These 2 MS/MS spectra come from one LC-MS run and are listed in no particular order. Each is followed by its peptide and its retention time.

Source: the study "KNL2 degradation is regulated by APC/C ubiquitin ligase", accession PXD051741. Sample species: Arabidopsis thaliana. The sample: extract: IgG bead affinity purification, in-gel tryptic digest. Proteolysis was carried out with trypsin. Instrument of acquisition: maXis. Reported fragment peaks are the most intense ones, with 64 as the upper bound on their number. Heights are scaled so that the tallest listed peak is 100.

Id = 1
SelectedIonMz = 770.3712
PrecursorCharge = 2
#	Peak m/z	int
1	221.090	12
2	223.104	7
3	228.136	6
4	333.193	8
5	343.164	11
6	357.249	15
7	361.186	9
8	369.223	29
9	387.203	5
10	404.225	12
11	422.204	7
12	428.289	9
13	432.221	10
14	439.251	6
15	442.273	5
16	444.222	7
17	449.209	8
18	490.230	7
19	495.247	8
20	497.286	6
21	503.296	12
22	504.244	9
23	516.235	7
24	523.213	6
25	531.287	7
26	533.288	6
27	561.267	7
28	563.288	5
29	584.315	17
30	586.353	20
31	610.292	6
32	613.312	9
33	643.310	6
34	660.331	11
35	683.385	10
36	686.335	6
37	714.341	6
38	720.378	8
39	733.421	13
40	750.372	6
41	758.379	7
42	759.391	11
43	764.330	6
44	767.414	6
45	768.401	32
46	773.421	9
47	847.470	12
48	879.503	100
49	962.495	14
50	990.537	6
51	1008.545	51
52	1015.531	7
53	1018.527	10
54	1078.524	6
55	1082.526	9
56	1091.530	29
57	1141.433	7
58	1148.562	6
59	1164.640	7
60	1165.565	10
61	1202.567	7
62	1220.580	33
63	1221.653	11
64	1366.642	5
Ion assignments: y3 +PLK 357.249; y4 +A 428.289; y6 +GT 586.353; y7 +F 733.421; y8 +N 847.470; y9 +N[Deamidated] 962.495; y10 +E 1091.530; y11 +E 1220.580; y12 2+ +V 660.331; b2 +YG 221.090; b4 +VE 449.209; y11-H2O 1202.567
ID: YGVEEN[Deamidated]NFGTAPLK, 0.90; YGVEENN[Deamidated]FGTAPLK, 0.05
The peaks do not settle the modification site.
Retention time: 41.5 min

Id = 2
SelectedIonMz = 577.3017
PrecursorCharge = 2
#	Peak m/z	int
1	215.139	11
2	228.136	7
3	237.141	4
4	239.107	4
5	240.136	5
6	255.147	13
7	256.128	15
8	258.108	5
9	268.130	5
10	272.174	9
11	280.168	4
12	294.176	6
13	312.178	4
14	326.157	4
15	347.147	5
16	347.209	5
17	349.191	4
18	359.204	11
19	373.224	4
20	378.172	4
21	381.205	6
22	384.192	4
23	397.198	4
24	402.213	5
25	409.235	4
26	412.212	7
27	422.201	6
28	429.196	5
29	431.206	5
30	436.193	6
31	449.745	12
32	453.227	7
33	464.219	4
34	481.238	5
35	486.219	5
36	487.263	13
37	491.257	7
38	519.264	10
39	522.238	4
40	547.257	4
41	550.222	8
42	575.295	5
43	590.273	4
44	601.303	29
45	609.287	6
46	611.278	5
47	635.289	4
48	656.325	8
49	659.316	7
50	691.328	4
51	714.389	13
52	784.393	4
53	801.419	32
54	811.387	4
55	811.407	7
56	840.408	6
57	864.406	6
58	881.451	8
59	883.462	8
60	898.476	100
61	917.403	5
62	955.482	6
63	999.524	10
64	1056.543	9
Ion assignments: y2 +PR 272.174; y3 +S 359.204; y4 +Q 487.263; y5 +N 601.303; y6 +L 714.389; y7 +S 801.419; y8 +P 898.476; y8 2+ 449.745; y9 +T 999.524; y10 +G 1056.543; b3 +PGT 256.128; y2-NH3 255.147; y6-NH3 2+ 349.191; y7-NH3 784.393; y8-NH3 881.451; y9-H2O 2+ 491.257; b5-H2O 422.201; a3 228.136
ID: PGTPSLNQSPR, 0.99
Retention time: 21.9 min